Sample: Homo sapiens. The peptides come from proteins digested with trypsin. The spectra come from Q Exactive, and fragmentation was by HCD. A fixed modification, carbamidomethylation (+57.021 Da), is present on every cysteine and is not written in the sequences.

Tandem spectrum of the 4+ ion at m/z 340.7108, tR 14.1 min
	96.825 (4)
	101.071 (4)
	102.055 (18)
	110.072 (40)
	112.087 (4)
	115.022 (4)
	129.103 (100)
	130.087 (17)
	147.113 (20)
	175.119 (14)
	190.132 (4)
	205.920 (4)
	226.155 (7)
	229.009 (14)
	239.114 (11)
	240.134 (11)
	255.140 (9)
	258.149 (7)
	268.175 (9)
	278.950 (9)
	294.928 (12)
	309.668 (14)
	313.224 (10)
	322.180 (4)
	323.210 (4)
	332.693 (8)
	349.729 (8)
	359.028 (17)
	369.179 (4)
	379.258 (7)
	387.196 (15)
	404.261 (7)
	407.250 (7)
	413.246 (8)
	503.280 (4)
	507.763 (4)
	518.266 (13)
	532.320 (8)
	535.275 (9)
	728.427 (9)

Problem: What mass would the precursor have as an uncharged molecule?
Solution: That works out to 1358.814 Da: (m/z − 1.00728) × 4.

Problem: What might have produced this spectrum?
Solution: RLHKPPKVQEK
Match confidence: 99%

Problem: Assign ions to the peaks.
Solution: 101.071 = Imm-Q; 102.055 = Imm-E; 110.072 = Imm-H; 112.087 = Imm-R-NH3; 129.103 = y1-H2O; 130.087 = y1-NH3; 147.113 = y1; 268.175 = b4²⁺; 379.258 = a3; 407.250 = b3; 413.246 = y7²⁺; 503.280 = y4; 728.427 = y6

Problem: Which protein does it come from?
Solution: Alpha-actinin-1 (ACTN1, P12814), residues 321 to 331.

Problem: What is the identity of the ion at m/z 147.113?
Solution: That's y1 at m/z 147.113, in other words the last residue (K), charge 1+.

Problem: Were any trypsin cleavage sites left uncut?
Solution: Missed sites: 2, after R1 and K7.